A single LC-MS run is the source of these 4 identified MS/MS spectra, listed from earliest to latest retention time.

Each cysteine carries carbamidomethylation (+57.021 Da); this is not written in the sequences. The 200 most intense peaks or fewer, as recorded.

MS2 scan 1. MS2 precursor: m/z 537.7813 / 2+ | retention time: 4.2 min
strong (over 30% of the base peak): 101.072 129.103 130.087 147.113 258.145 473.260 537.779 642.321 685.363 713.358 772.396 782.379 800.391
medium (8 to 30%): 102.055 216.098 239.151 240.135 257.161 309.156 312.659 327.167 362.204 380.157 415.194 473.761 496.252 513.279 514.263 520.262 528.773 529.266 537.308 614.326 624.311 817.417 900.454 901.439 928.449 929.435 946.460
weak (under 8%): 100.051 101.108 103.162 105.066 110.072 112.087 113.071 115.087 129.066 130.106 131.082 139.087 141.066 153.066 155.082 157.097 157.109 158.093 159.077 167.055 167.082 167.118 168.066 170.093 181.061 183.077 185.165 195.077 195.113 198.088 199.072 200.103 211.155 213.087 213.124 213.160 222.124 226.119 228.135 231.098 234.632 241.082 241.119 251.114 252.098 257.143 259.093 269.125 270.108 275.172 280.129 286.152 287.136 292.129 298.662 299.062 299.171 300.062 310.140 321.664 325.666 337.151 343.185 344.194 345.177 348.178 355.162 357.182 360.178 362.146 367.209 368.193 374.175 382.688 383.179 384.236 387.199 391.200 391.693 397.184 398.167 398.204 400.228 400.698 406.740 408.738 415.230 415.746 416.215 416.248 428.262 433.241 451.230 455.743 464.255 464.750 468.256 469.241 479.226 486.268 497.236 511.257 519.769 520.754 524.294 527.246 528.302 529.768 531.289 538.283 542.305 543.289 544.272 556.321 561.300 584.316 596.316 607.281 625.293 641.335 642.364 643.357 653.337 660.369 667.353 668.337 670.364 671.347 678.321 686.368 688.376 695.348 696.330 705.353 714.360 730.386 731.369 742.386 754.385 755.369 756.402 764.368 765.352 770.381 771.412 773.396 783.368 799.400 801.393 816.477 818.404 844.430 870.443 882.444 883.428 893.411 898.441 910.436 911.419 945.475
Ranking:
1. EERVQASQK, 0.99
Error: +1.4 ppm | Explained intensity: 71% | Protein: 6-phosphogluconate dehydrogenase, decarboxylating (Pgd, Q9DCD0) | Species: Mus musculus | Neutral mass: 1073.548 Da
Explained peaks: immonium Q at 101.072, immonium K at 101.108, a1 at 102.055, immonium R-NH3 at 112.087, y1-H2O at 129.103, y1-NH3 at 130.087, y1-H2O isotope at 130.106, int. AS-CO at 131.082, int. AS-H2O at 141.066, y1 at 147.113, int. AS at 159.077, int. SQ-H2O at 198.088, int. QA at 200.103, int. SQ at 216.098, int. VQ at 228.135, a2 at 231.098, b2-H2O at 241.082, y2-H2O at 257.161, y2-NH3 at 258.145, b2 at 259.093, int. QAS-H2O at 269.125, y2 at 275.172, int. ER at 286.152, int. QAS at 287.136, int. VQA at 299.171, b5-H2O 2+ at 312.659, b5 2+ at 321.664, y3-H2O at 344.194, y3-NH3 at 345.177, b6-H2O 2+ at 348.178, b6 2+ at 357.182, y3 at 362.204, int. RVQ at 384.236, a3 at 387.199, b7-H2O 2+ at 391.693, b3-H2O at 397.184, b3-NH3 at 398.167, y7-NH3 2+ at 400.228, b7 2+ at 400.698, y7 2+ at 408.738, b3 at 415.194, y4-H2O at 415.230, y4-NH3 at 416.215, y4 at 433.241, y8-H2O 2+ at 464.255, y8-NH3 2+ at 464.750, y8 2+ at 473.260, y8 2+ isotope at 473.761, a4 at 486.268, b4-H2O at 496.252, b4-NH3 at 497.236, int. ERVQ at 513.279, b4 at 514.263, precursor-H2O 2+ at 528.773, precursor-NH3 2+ at 529.266, precursor-NH3 2+ isotope at 529.768, precursor 2+ at 537.779, precursor 2+ isotope at 538.283, y5-H2O at 543.289, y5-NH3 at 544.272, y5 at 561.300, a5 at 614.326, b5-H2O at 624.311, b5-NH3 at 625.293, b5 at 642.321, y6 at 660.369, a6 at 685.363, a6 isotope at 686.368, b6-H2O at 695.348, b6-NH3 at 696.330, b6 at 713.358, b6 isotope at 714.360, a7 at 772.396, a7 isotope at 773.396, b7-H2O at 782.379, b7-NH3 at 783.368, b7 at 800.391, b7 isotope at 801.393, y7 at 816.477, a8 at 900.454, b8-H2O at 910.436, b8-NH3 at 911.419, b8 at 928.449

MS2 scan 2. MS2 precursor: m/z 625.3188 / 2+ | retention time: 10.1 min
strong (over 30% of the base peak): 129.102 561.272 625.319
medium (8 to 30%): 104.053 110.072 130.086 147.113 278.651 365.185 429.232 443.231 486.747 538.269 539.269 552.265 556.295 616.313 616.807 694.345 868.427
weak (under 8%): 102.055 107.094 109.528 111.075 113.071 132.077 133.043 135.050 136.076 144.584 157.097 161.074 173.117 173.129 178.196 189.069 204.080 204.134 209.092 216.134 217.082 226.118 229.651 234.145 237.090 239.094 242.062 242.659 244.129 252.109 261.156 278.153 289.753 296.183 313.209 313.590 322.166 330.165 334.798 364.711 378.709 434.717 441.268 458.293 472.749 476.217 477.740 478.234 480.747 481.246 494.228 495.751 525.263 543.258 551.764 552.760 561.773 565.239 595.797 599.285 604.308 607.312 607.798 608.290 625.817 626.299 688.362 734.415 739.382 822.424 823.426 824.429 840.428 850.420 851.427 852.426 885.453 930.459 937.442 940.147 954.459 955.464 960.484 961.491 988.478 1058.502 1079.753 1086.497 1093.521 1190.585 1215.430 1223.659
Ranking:
1. RRQDSLESMK, 0.99
Error: -1.1 ppm | Explained intensity: 56% | Protein: Desmoplakin (Dsp, E9Q557) | Species: Mus musculus | Neutral mass: 1248.623 Da
Explained peaks: immonium E at 102.055, immonium M at 104.053, y1-H2O at 129.102, y1-NH3 at 130.086, y1 at 147.113, int. ES at 217.082, y2 at 278.153, b2-NH3 at 296.183, b2 at 313.209, b5 2+ at 322.166, int. SLE at 330.165, y3 at 365.185, b6 2+ at 378.709, b7-NH3 2+ at 434.717, b3 at 441.268, b7 2+ at 443.231, y4-H2O at 476.217, b8-H2O 2+ at 477.740, b8-NH3 2+ at 478.234, b8 2+ at 486.747, y4 at 494.228, y9-H2O 2+ at 538.269, b4-NH3 at 539.269, b9-H2O 2+ at 543.258, b9 2+ at 552.265, b4 at 556.295, y5 at 607.312, precursor-H2O 2+ at 616.313, precursor-NH3 2+ at 616.807, precursor 2+ at 625.319, precursor 2+ isotope at 625.817, y6 at 694.345, b6-NH3 at 739.382, b7-NH3 at 868.427, b7 at 885.453, b8-NH3 at 955.464, b9-NH3 at 1086.497, y9 at 1093.521

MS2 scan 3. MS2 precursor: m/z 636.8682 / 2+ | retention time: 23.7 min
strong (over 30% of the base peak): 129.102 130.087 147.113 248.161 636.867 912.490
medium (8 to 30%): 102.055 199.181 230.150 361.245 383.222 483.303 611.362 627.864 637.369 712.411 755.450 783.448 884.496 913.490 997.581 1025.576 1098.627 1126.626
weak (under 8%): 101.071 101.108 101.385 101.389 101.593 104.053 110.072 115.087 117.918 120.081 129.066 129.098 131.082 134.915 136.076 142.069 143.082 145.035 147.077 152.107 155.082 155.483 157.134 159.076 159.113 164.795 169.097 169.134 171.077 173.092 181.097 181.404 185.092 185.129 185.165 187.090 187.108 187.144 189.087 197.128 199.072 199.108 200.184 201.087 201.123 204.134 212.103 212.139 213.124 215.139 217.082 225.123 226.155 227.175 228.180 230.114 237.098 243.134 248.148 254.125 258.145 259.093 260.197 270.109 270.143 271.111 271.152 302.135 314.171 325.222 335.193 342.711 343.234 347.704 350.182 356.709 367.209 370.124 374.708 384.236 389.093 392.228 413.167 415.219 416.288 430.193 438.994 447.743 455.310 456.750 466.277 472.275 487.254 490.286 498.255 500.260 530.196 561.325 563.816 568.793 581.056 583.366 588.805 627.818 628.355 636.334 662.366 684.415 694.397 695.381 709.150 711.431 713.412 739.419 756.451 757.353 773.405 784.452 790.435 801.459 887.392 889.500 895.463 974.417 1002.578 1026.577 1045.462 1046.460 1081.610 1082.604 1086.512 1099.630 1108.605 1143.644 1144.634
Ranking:
1. NRLVQTAELTK, 0.99
Error: +1.6 ppm | Explained intensity: 78% | Protein: Glia maturation factor gamma (Gmfg, Q9ERL7) | Species: Mus musculus | Neutral mass: 1271.722 Da
Explained peaks: immonium Q at 101.071, immonium K at 101.108, immonium E at 102.055, y1-H2O at 129.102, y1-NH3 at 130.087, y1 at 147.113, int. TA-H2O at 155.082, int. TA at 173.092, int. LT-CO at 187.144, int. LT-H2O at 197.128, int. AE at 201.087, int. QT-H2O at 212.103, int. LT at 215.139, int. EL-H2O at 225.123, int. QT at 230.114, y2-H2O at 230.150, int. EL at 243.134, y2 at 248.161, b2-NH3 at 254.125, b2 at 271.152, int. TAE at 302.135, int. AEL at 314.171, y3-H2O at 343.234, b6-H2O 2+ at 347.704, b6 2+ at 356.709, y3 at 361.245, b3-NH3 at 367.209, b7-H2O 2+ at 383.222, b3 at 384.236, b7 2+ at 392.228, int. TAEL at 415.219, int. QTAE at 430.193, b8-H2O 2+ at 447.743, a4 at 455.310, b8 2+ at 456.750, b4-NH3 at 466.277, y4-H2O at 472.275, b4 at 483.303, y4 at 490.286, y5 at 561.325, b10 2+ at 563.816, a5 at 583.366, b5 at 611.362, precursor-H2O 2+ at 627.864, precursor-NH3 2+ at 628.355, precursor 2+ at 636.867, precursor 2+ isotope at 637.369, y6 at 662.366, a6 at 684.415, b6-H2O at 694.397, b6-NH3 at 695.381, b6 at 712.411, b6 isotope at 713.412, a7 at 755.450, a7 isotope at 756.451, y7-NH3 at 773.405, b7 at 783.448, b7 isotope at 784.452, y7 at 790.435, a8 at 884.496, y8 at 889.500, b8-NH3 at 895.463, b8 at 912.490, b8 isotope at 913.490, a9 at 997.581, y9 at 1002.578, b9 at 1025.576, b9 isotope at 1026.577, a10 at 1098.627, a10 isotope at 1099.630, b10-H2O at 1108.605, b10 at 1126.626

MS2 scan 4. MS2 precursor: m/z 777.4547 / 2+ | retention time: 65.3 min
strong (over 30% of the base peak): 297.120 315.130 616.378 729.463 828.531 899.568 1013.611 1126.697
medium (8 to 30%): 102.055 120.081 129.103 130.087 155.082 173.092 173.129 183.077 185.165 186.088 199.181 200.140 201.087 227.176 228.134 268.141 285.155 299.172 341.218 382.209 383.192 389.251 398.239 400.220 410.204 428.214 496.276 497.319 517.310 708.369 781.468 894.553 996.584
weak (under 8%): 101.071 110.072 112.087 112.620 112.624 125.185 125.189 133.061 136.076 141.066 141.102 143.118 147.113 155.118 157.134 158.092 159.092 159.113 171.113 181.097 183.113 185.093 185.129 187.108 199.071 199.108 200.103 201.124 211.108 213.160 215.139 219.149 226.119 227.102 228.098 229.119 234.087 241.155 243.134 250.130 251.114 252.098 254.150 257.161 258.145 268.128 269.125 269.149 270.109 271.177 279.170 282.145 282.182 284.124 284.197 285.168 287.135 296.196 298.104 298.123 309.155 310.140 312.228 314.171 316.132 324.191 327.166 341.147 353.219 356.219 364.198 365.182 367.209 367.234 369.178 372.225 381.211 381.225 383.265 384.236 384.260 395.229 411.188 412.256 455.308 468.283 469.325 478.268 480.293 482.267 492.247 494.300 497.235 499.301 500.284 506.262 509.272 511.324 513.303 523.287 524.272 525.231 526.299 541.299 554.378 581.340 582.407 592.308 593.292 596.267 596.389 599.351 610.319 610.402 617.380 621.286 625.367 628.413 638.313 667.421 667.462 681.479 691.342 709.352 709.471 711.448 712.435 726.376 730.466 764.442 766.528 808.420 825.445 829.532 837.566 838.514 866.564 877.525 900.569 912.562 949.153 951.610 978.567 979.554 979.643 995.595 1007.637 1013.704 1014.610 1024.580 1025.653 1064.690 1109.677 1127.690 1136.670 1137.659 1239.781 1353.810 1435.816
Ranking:
1. EANLLNAVIVQRLT, 0.99
Error: +0.7 ppm | Explained intensity: 69% | Protein: NSFL1 cofactor p47 (Nsfl1c, Q9CZ44) | Species: Mus musculus | Neutral mass: 1552.895 Da
Explained peaks: immonium Q at 101.071, a1 at 102.055, immonium R-NH3 at 112.087, int. AV-CO at 143.118, int. AN-CO at 158.092, int. AV at 171.113, a2 at 173.092, b2-H2O at 183.077, int. VI-CO at 185.165, int. AN at 186.088, int. LL-CO at 199.181, int. NL-CO at 200.140, b2 at 201.087, int. VI at 213.160, y2-H2O at 215.139, int. LL at 227.176, int. NL at 228.134, int. AVI at 284.197, int. NAV at 285.155, int. QR at 285.168, a3 at 287.135, b3-H2O at 297.120, b3-NH3 at 298.104, b3-H2O isotope at 298.123, int. ANL at 299.172, int. VIV at 312.228, b3 at 315.130, b3 isotope at 316.132, int. NLL at 341.218, y3-NH3 at 372.225, int. AVIV at 383.265, int. VQR at 384.236, y3 at 389.251, int. LNAV at 398.239, a4 at 400.220, b4-H2O at 410.204, b4-NH3 at 411.188, int. ANLL at 412.256, b4 at 428.214, int. IVQR at 497.319, y4-H2O at 499.301, y4-NH3 at 500.284, a5 at 513.303, y4 at 517.310, b5-H2O at 523.287, b5-NH3 at 524.272, b5 at 541.299, y5-NH3 at 599.351, y5 at 616.378, y5 isotope at 617.380, b6-NH3 at 638.313, b7-H2O at 708.369, b7-NH3 at 709.352, y6-H2O at 711.448, y6-NH3 at 712.435, b7 at 726.376, y6 at 729.463, y6 isotope at 730.466, b8-NH3 at 808.420, b8 at 825.445, y7 at 828.531, y7 isotope at 829.532, y8 at 899.568, y8 isotope at 900.569, y9-H2O at 995.595, y9-NH3 at 996.584, y9 at 1013.611, y9 isotope at 1014.610, y10-NH3 at 1109.677, y10 at 1126.697, y11 at 1239.781

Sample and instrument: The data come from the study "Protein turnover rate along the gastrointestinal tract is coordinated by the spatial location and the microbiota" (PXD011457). organism=Mus musculus. Sample details: treatment: germ-free. Digestion was done with trypsin. Precursor fragmentation: HCD.